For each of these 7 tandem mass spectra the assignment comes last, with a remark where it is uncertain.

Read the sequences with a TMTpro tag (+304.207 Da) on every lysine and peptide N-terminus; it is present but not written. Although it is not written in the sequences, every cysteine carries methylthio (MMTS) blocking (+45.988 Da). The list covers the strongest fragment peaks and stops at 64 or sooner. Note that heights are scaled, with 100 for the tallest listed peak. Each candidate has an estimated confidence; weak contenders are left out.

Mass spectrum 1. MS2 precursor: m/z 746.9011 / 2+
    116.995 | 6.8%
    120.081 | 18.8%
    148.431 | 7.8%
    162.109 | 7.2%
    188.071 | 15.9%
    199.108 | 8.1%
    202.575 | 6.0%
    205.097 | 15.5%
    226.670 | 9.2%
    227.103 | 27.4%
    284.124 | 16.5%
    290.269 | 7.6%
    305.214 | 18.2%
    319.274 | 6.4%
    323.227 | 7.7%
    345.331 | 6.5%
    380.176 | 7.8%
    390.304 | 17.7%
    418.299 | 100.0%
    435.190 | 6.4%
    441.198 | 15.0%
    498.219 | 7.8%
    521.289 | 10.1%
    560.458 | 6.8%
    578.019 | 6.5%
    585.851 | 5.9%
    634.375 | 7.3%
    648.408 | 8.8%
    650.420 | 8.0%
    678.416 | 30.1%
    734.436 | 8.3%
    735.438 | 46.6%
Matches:
#1 LPYGPEVDIW (confidence 60%)
#2 anything else (confidence 40%)
Fragment matches: [(199.108, "internal PE-CO"), (205.097, "y1"), (227.103, "internal PE"), (284.124, "internal GPE"), (305.214, "intact tag"), (390.304, "a1"), (418.299, "b1"), (441.198, "internal PEVD"), (650.420, "a3"), (678.416, "b3"), (735.438, "b4")]

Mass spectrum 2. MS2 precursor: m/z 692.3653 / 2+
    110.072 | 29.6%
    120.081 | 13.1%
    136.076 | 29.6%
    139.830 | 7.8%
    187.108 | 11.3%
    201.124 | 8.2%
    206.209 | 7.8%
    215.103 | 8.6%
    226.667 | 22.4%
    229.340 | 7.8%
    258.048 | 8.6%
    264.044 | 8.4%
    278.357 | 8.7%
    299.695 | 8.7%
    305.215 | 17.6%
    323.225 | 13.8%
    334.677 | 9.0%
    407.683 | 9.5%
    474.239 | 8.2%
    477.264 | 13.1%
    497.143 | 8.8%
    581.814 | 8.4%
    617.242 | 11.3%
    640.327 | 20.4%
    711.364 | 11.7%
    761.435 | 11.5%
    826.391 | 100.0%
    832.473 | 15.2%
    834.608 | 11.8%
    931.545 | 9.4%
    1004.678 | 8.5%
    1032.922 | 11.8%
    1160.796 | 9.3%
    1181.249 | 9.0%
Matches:
#1 DGYADIVDVL (confidence 45%)
#2 anything else (confidence 55%)
Fragment matches: [(136.076, "Imm-Y"), (305.215, "intact tag"), (477.264, "b2"), (640.327, "b3"), (711.364, "b4"), (826.391, "b5")]

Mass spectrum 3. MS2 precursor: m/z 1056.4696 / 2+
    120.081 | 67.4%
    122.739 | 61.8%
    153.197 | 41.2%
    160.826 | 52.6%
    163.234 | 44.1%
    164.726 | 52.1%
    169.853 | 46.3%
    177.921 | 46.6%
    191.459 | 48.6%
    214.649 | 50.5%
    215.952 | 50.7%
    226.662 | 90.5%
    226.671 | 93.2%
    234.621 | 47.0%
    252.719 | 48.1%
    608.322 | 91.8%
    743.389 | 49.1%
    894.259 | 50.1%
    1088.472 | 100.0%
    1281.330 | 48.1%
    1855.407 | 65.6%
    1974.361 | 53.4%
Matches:
#1 SSEYSDDFDSDEIVSL (confidence 60%)
#2 anything else (confidence 40%)
Fragment matches: [(120.081, "Imm-F"), (608.322, "b3"), (1088.472, "b7")]

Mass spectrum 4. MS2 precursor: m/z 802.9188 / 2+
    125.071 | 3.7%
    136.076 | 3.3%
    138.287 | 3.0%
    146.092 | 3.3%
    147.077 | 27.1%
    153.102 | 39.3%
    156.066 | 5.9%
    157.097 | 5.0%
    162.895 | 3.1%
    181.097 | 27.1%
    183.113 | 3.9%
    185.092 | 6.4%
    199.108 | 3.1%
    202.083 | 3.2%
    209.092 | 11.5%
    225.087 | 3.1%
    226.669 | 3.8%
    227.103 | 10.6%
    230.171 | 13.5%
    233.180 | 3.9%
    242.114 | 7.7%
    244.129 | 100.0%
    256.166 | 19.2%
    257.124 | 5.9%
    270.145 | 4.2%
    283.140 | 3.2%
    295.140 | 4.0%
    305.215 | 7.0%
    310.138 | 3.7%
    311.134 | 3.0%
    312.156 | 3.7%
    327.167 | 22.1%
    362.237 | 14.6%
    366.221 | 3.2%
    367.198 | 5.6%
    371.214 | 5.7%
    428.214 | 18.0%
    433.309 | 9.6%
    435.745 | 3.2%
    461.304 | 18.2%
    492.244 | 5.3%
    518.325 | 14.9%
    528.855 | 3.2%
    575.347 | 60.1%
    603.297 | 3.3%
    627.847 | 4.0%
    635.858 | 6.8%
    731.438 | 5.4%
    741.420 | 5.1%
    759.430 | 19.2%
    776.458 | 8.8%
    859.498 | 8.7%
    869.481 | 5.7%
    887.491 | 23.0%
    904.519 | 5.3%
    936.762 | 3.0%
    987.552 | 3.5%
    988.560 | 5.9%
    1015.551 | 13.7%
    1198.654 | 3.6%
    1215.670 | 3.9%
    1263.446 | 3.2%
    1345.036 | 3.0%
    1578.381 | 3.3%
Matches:
#1 GVGGLMNSFPPPQ (confidence 95%)
Fragment matches: [(147.077, "y1"), (227.103, "y2-NH3"), (244.129, "y2"), (305.215, "intact tag"), (362.237, "b1"), (433.309, "a2"), (461.304, "b2"), (518.325, "b3"), (575.347, "b4")]

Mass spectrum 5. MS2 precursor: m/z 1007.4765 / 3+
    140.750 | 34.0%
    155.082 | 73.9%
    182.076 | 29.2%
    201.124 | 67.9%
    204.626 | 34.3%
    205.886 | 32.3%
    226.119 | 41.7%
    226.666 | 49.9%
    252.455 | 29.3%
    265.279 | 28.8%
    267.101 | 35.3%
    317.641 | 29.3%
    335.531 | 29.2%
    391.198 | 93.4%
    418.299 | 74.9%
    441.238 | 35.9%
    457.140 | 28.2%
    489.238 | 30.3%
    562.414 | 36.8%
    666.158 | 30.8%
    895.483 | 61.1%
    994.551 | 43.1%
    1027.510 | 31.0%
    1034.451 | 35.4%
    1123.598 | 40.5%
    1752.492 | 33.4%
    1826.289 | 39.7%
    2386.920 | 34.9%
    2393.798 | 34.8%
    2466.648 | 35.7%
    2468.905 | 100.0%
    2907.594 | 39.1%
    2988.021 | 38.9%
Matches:
#1 IYEGQVEVTGDEYNVESIDGQPGAF (confidence 60%)
#2 anything else (confidence 40%)
Fragment matches: [(226.119, "internal PGA"), (391.198, "y4"), (418.299, "b1"), (895.483, "b5"), (994.551, "b6"), (1123.598, "b7")]

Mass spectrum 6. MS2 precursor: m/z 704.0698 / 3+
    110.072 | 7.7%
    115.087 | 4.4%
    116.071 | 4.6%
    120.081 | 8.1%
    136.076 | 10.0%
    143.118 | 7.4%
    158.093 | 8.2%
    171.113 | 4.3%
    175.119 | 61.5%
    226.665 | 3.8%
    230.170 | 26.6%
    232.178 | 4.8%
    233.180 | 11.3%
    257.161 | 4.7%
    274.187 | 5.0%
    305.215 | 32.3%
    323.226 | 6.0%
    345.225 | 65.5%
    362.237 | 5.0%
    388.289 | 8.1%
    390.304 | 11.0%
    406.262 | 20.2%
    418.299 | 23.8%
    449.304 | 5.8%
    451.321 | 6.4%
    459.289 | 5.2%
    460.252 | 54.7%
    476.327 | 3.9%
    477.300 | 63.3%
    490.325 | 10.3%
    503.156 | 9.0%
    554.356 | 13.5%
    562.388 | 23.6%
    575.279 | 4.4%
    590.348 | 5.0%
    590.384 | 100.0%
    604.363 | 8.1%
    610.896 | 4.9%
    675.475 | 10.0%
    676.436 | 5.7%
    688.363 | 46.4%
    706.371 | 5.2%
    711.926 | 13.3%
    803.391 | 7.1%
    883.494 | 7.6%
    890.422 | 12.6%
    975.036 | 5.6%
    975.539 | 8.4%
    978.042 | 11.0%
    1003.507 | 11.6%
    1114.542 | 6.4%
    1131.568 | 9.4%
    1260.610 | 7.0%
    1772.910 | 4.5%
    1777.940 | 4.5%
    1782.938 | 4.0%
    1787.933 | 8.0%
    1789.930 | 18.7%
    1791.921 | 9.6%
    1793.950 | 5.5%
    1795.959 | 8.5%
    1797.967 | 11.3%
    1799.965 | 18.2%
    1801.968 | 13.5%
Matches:
#1 LKEQISDIDDAVR (confidence 99%)
Fragment matches: [(143.118, "internal AV-CO"), (158.093, "y1-NH3"), (171.113, "internal AV"), (175.119, "y1"), (257.161, "y2-NH3"), (274.187, "y2"), (305.215, "intact tag"), (345.225, "y3"), (390.304, "a1"), (418.299, "b1"), (460.252, "y4"), (490.325, "b3²⁺"), (554.356, "b4²⁺"), (575.279, "y5"), (610.896, "b5²⁺"), (688.363, "y6"), (711.926, "b7²⁺"), (803.391, "y7"), (883.494, "b10²⁺"), (890.422, "y8"), (1003.507, "y9"), (1114.542, "y10-NH3"), (1131.568, "y10"), (1260.610, "y11")]

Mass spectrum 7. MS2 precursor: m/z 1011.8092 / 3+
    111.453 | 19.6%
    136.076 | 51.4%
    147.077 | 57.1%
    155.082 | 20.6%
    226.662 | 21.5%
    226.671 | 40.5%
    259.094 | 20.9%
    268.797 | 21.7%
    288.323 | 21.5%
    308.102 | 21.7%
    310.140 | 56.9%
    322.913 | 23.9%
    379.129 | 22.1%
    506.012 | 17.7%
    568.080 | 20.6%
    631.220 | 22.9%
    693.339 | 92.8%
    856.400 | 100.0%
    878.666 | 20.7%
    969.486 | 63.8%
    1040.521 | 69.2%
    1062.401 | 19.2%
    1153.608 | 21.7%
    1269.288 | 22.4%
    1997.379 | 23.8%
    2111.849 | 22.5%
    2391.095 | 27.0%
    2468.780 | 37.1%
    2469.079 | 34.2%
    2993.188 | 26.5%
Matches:
#1 TGDDYIAIGADEEELGSQIEEAIYQ (confidence 90%)
Fragment matches: [(136.076, "Imm-Y"), (147.077, "y1"), (259.094, "internal EE"), (310.140, "y2"), (693.339, "b4"), (856.400, "b5"), (969.486, "b6"), (1040.521, "b7"), (1153.608, "b8")]

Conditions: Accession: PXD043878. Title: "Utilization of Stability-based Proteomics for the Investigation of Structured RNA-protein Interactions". The specimen is from Homo sapiens. LNCaP nuclear lysates treated with RNA ligands; SPROX, TPP or triple helix pulldown; iFASP digestion, TMT 16-plex labelling, offline C18 cleanup; LC-MS/MS on Orbitrap Exploris 480. Experimental condition: strain: LNCaP; material: nuclear lysate. The proteins were cleaved with trypsin. Peptides were fragmented with HCD and the spectra were recorded on Orbitrap Exploris 480.